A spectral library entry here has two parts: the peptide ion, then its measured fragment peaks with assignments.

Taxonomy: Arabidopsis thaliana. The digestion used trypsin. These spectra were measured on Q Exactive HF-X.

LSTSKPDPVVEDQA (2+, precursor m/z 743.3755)
118.719 19
119.052 19
126.678 19
129.102 61
135.180 19
145.061 48
162.084 17
173.129 19 a2
177.033 36
191.611 19
200.103 40 y2-H2O
201.087 70 y2-NH3
201.123 41 b2
216.134 29
218.114 43 y2
227.066 60
229.118 27
244.093 54
256.093 32
299.061 35
302.809 39
316.114 27 y3-NH3
317.182 20 internal-TSK
325.113 22
333.138 23 y3
355.124 43
358.738 19
394.140 20
402.214 24
409.208 29 internal-PDPV
413.720 22 b8²⁺
497.236 19
508.278 21 internal-PDPVV
559.235 48
706.037 31
729.376 46 b7
925.497 100 b9
1024.565 64 b10
Confidence in the match: firm, 99%

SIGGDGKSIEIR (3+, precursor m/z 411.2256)
110.072 11
112.087 6 imm R-NH3
116.071 12
120.081 6
129.103 40
145.061 5
158.093 16 y1-NH3
162.059 20
173.129 62 a2
175.119 15 y1
184.001 5
186.124 6
198.016 6
201.124 7 b2
214.090 4
216.128 11
216.141 10
237.014 11
249.110 6
250.000 14
257.139 5
278.176 4
288.203 16 y2
294.144 19
308.088 8
322.140 100
327.078 6
347.055 5
350.150 5
351.094 8
352.078 21
369.126 5
393.109 4
393.136 7
394.099 24
401.744 4 y7²⁺
516.276 21 y10²⁺
530.330 5 y4
617.362 27 y5
802.478 6 y7
Confidence in the match: firm, 99%